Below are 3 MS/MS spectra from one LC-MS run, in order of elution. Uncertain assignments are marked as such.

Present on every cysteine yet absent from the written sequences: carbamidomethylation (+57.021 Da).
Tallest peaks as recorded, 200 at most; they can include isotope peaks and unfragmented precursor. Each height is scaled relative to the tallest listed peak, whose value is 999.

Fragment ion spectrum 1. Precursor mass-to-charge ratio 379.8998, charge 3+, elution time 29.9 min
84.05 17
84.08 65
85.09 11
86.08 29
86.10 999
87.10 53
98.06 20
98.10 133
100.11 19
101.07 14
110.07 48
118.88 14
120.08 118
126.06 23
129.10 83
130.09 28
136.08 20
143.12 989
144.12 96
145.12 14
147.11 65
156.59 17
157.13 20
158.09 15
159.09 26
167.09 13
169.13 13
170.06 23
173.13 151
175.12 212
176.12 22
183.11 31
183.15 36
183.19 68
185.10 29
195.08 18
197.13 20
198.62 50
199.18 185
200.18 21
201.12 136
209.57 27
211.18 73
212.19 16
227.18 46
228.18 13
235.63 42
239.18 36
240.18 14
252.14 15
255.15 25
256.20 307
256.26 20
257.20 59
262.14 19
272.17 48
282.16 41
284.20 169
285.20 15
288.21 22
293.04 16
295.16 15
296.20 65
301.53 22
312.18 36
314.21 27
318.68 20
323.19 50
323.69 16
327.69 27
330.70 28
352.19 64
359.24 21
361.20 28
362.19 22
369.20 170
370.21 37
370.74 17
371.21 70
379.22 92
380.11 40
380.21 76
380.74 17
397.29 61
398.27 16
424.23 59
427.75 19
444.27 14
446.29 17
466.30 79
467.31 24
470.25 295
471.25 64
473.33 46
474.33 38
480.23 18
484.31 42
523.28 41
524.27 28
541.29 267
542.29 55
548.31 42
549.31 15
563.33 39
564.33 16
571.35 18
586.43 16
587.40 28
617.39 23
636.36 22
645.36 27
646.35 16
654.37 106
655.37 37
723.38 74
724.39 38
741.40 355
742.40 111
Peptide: no reliable match
Precursor neutral mass: 1136.678 Da

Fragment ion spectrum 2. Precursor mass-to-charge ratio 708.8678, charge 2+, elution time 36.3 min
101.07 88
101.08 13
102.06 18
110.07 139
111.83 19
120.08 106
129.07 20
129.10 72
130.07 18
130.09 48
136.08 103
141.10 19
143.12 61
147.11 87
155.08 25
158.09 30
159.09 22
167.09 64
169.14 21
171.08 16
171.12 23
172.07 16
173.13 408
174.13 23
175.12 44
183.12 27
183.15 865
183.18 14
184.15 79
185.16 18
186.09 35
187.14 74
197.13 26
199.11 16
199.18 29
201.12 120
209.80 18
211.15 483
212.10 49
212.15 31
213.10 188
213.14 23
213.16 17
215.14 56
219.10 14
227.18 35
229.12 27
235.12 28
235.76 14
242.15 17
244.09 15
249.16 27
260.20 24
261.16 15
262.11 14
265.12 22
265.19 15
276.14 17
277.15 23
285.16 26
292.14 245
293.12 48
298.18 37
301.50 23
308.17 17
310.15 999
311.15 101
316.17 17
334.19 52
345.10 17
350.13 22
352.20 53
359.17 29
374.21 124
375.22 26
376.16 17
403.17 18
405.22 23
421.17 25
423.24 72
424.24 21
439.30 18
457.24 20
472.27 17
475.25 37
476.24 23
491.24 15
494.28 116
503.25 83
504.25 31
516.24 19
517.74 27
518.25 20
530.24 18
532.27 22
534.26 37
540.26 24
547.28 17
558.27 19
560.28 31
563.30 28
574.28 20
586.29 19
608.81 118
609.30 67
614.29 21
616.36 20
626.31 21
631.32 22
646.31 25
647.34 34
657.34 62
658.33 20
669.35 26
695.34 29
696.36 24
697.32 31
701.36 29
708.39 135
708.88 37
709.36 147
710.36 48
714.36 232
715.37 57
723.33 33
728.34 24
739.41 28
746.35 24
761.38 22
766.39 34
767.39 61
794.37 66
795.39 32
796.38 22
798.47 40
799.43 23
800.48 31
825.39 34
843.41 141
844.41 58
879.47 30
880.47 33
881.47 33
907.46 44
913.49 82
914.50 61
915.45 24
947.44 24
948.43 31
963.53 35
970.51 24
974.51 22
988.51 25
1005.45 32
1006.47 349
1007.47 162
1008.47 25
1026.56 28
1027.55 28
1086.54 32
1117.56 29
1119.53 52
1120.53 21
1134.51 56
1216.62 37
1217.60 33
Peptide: unassigned
Precursor neutral mass: 1415.721 Da

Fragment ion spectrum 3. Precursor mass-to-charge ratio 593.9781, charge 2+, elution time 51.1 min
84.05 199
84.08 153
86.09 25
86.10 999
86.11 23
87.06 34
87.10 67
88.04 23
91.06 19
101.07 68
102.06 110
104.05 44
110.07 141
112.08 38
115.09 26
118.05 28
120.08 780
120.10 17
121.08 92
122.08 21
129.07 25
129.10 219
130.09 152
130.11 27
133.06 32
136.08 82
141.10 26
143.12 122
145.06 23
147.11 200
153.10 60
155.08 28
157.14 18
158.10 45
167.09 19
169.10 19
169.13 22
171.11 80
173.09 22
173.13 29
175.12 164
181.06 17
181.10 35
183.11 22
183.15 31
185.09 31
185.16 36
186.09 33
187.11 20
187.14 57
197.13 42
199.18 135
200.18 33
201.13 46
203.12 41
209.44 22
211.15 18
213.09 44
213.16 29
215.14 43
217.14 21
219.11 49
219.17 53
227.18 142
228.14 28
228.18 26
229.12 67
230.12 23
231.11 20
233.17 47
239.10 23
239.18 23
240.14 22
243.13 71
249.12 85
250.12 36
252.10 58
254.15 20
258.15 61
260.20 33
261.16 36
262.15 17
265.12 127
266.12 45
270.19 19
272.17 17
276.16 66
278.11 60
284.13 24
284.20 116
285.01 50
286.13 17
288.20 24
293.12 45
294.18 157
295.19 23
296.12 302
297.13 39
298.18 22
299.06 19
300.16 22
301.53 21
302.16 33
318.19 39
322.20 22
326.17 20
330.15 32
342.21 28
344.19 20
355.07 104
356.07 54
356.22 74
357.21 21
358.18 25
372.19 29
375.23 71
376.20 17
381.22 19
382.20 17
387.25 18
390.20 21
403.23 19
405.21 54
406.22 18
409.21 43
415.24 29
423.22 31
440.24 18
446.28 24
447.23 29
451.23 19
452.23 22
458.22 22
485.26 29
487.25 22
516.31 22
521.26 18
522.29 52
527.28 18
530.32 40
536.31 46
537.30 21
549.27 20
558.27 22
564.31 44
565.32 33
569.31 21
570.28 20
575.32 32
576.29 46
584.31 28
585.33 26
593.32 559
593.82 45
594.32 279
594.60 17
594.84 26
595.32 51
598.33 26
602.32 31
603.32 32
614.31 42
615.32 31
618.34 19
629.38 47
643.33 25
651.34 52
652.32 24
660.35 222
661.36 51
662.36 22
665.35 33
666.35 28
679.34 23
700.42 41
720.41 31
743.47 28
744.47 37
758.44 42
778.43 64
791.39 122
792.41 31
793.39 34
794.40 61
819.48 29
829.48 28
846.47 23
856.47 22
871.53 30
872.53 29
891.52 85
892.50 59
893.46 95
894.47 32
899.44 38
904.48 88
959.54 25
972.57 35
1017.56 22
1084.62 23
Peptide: none found
Precursor neutral mass: 1185.942 Da

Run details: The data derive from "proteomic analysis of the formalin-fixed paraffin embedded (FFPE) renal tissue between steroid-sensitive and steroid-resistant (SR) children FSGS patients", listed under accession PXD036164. The sample under study is from Homo sapiens. Sample conditions: material: kidney biopsy, formalin-fixed paraffin-embedded; clinical group: focal segmental glomerulosclerosis (children). For digestion, trypsin was used. Acquisition details: instrument Q Exactive HF, fragmentation HCD.